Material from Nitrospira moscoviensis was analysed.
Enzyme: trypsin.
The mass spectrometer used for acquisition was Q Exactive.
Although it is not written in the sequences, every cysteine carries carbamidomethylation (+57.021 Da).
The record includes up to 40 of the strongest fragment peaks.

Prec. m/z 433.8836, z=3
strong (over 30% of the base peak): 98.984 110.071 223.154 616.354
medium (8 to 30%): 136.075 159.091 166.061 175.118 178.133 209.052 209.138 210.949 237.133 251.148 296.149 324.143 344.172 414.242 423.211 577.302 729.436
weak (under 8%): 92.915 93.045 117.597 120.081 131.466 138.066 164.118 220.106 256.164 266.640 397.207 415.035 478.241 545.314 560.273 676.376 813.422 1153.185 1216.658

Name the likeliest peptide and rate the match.
- VHWHVYGVM(ox)R 98%

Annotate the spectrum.
175.118 (y1+) | 478.241 (y4+) | 237.133 (b2+) | 423.211 (b3+) | 560.273 (b4+) | 414.242 (y4-CH4SO+) | 577.302 (y5-CH4SO+) | 676.376 (y6-CH4SO+) | 209.138 (a2+) | 110.071 (immonium H) | 136.075 (immonium Y) | 159.091 (immonium W)

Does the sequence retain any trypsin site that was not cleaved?
No site was missed.